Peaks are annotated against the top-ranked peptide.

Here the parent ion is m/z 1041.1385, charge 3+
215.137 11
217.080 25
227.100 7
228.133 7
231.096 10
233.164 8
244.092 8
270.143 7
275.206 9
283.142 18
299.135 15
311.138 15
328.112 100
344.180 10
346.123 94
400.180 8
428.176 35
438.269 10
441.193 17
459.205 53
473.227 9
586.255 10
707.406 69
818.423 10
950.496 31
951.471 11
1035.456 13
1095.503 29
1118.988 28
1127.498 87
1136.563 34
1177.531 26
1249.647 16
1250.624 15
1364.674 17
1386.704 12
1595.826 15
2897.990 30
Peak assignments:
b3-H2O: 328.112
b3: 346.123
y18(2+): 1127.498
y6: 707.406
b4: 459.205
internal-PSNE: 428.176
y9: 1136.563
y8: 950.496
y18-CH4SO(2+): 1095.503
y18-NH3(2+): 1118.988
b2: 217.080
internal-FY-CO: 283.142
b4-H2O: 441.193
y11: 1364.674
y10: 1249.647
internal-FY: 311.138
internal-PSN: 299.135
y16(2+): 1035.456
internal-TEL: 344.180
y7-H2O: 818.423
y3: 438.269
internal-TE: 231.096
y2: 275.206
internal-NE: 244.092
internal-PTA: 270.143
internal-EP: 227.100
What it could be: {"DTELFYVPSNEWEM[Oxidation]DIWNEPTAYKK": "firm"}
Mods: oxidation on M14
Theoretical neutral mass: 3120.4063 Da
Precursor error: -4.0 ppm
Intensity explained: 83%
Observed mass: 3120.394 Da
Order not fixed by the main ion series: D1-T2, F5-V7, P8-S9, N10-M14, N18-E19, P20-A22

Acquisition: The digestion used trypsin. For these measurements the instrument was Q Exactive.